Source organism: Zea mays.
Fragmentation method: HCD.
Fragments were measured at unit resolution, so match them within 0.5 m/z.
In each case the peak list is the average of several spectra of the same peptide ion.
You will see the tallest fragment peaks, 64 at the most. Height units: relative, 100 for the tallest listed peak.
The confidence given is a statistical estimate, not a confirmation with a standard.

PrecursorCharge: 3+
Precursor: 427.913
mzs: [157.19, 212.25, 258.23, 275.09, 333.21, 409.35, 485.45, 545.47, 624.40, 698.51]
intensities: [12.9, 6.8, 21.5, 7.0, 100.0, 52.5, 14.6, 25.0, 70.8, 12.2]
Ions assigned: 333.21 [y3 +GEK]; 545.47 [y5 +LV]; 624.40 [b5]; 258.23 [y2-H2O]
Candidates: {"ILHMELLVGEK": "90%"}
Formula: C58H100N14O16S; Matched intensity: 67%; Residues whose order the peaks leave open: I1-E5, L7-V8, G9-K11